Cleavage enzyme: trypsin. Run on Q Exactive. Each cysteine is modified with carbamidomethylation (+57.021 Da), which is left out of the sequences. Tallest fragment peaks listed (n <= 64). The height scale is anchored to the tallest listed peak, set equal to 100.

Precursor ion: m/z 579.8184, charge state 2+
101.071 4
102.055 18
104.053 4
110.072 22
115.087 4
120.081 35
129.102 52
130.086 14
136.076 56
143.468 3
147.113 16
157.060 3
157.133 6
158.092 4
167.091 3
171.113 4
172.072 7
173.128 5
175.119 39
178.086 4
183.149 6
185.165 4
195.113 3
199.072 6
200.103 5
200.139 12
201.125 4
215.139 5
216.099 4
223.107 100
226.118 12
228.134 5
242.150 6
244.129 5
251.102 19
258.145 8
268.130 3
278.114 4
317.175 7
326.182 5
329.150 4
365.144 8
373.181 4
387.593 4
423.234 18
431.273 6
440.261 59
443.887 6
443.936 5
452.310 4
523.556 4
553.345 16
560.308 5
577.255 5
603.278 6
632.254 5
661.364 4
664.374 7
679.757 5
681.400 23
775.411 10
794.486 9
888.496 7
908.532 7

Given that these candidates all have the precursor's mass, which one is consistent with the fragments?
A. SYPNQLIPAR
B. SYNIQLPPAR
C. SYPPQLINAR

B, peptide SYNIQLPPAR. Matched b and y ion counts: 3 for A, 8 for B and 3 for C.

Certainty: 0.99
Fragment annotation: {"223.11": "a2", "440.26": "y4", "136.08": "Imm-Y", "175.12": "y1", "681.40": "y6", "251.10": "b2", "423.23": "y4-NH3", "553.35": "y5", "200.14": "internal NI-CO", "794.49": "y7", "365.14": "b3", "908.53": "y8", "664.37": "y6-NH3", "242.15": "internal IQ", "228.13": "internal NI", "326.18": "y3-NH3", "101.07": "Imm-Q", "158.09": "y1-NH3", "278.11": "internal YN", "195.11": "internal PP"}